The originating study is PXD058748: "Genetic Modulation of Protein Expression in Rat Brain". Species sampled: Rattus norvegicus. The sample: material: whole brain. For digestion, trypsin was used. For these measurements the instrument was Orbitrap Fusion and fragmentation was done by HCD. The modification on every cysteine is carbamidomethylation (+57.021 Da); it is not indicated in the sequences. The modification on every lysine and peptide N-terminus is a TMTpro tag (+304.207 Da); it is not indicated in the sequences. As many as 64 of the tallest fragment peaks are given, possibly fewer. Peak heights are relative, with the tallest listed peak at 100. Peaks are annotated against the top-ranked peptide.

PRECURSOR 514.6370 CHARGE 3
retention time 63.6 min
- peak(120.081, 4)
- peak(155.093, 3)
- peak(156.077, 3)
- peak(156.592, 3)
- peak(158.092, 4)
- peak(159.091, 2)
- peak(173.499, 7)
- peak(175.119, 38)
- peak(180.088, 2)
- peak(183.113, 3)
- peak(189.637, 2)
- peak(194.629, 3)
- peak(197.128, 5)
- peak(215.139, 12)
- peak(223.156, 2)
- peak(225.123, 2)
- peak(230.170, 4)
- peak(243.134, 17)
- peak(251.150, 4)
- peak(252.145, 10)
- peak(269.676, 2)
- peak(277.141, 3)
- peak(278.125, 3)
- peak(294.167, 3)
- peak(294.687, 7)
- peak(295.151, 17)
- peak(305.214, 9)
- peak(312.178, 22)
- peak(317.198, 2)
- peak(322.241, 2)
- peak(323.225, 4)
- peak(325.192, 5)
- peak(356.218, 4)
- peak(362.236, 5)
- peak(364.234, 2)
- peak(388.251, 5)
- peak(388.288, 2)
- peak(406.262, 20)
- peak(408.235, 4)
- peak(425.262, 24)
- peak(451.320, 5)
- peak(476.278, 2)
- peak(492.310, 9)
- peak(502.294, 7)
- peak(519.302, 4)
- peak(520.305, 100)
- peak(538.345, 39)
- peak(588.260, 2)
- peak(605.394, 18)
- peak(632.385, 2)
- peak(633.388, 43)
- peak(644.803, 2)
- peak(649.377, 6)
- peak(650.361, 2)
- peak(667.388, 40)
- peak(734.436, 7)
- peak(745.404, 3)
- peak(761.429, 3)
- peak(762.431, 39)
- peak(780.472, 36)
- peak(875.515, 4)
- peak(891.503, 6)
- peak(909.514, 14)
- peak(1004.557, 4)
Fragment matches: y2²⁺ = 156.592, y1-NH3 = 158.092, y1 = 175.119, LE-CO internal = 215.139, IH-CO internal = 223.156, LE-H2O internal = 225.123, LE internal = 243.134, IH internal = 251.150, y4²⁺ = 269.676, y2-H2O = 294.167, y2-NH3 = 295.151, whole tag = 305.214, y2 = 312.178, y5-H2O²⁺ = 325.192, LEL internal = 356.218, LIH internal = 364.234, b1 = 406.262, y3-NH3 = 408.235, y3 = 425.262, a2 = 492.310, b2-H2O = 502.294, b2 = 520.305, y4 = 538.345, a3 = 605.394, b3 = 633.388, y5-H2O = 649.377, y5-NH3 = 650.361, y5 = 667.388, a4 = 734.436, b4-NH3 = 745.404, b4 = 762.431, y6 = 780.472, b5 = 875.515, y7-H2O = 891.503, y7 = 909.514, b6 = 1004.557
Ranking:
1. TNLELELIHR [confident]
Modifications: only the fixed ones | Molecular formula: C62[13C]7H117N17[15N]2O20 | Explained intensity: 85% | Backbone bonds with an ion: 9 of 9 | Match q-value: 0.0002 | Measured neutral mass: 1540.889 Da | Order not shown by the fragments: none